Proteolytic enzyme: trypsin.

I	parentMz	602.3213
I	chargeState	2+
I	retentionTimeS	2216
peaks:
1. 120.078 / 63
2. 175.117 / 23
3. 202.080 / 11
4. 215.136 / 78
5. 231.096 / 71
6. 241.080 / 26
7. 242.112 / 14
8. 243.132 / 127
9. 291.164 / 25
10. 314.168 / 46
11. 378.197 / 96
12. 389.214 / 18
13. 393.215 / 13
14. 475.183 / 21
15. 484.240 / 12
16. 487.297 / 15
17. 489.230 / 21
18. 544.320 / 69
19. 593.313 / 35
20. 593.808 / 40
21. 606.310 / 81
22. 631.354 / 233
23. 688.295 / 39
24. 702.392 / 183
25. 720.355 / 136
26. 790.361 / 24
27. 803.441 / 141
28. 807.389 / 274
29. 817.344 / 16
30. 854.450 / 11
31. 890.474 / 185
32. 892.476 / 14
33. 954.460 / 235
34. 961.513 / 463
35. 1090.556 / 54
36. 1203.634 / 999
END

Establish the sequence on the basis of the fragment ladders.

The precursor at m/z 602.3213 with charge 2+ has a neutral mass of 1202.628 Da.

y series read C-terminus first; origin at water plus a proton (19.018):
y1 175.117: +156.099 = R
y ion 487.297: +312.180 = an unresolved gap
y ion 544.320: +57.023 = G
y ion 631.354: +87.034 = S
y ion 702.392: +71.038 = A
y ion 803.441: +101.049 = T
y ion 890.474: +87.033 = S
y ion 961.513: +71.039 = A
y ion 1090.556: +129.043 = E
MH+ exceeds the last y ion by 113.08, corresponding to L/I

We read the b series from the N-terminus, starting from a proton (1.007):
b2 243.132: +242.125 = maybe E + L/I, or K + N; order not shown
b3 314.168: +71.036 = A

What the steps support is LEASTASG<312.180>R; they leave the rest open. Read L as L or I.

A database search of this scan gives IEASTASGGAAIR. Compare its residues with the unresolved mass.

312.180 Da is GAAI, whose residues add up to 312.180.
Total: 1202.626 Da calculated, 1202.628 Da from the precursor.

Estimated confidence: 99%
Peak identities: {"175.117": "y1", "215.136": "a2", "243.132": "b2", "314.168": "b3", "393.215": "y9-18^2", "484.240": "b5-18", "487.297": "y5", "544.320": "y6", "593.313": "p-18^2", "593.808": "p-17^2", "631.354": "y7", "702.392": "y8", "803.441": "y9", "890.474": "y10", "961.513": "y11", "1090.556": "y12", "1203.634": "p"}